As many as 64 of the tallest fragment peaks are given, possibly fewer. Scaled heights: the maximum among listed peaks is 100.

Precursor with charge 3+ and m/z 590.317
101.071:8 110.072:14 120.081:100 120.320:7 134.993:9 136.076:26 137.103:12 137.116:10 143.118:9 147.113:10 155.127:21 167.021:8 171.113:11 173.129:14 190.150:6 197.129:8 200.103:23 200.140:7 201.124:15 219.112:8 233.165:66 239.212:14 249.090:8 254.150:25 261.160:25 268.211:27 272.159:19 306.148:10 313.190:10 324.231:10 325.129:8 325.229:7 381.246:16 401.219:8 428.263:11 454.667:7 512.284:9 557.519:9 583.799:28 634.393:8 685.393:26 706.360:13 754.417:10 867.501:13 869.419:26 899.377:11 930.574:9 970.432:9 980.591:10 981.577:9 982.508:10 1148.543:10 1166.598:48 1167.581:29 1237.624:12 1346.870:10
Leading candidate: IFASIAPSIYGHEDIK[Label:13C(6)15N(2)] (99%)
Modified residues: a heavy SILAC label on K16
Calculated monoisotopic mass: 1767.9287 Da
From protein: DNA replication licensing factor MCM2 (MCM2, P49736)
Precursor neutral mass: 1767.929 Da
Order taken from the database: I1-F2, A3-I5, P7-S8, G11-H12, E13-D14
Peak assignments: immonium H (110.07), immonium F (120.08), immonium Y (136.08), y1-18 (137.12), y1 (155.13), int. SI-28 (173.13), int. SI (201.12), int. FA (219.11), a2 (233.17), int. ASI-18 (254.15), b2 (261.16), y2 (268.21), int. ASI (272.16), b4-18 (401.22), y4 (512.28), y10^2 (583.80), y6 (706.36), y7 (869.42), y8 (982.51), y10 (1166.60), y11 (1237.62)

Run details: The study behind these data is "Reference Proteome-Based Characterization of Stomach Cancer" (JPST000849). Derived from Homo sapiens. Experimental condition: strain: SNU-1; material: cells; health: stomach cancer; fraction: fraction 7. Cleavage enzyme: trypsin. Fragment spectra were generated by HCD and measured on Q Exactive.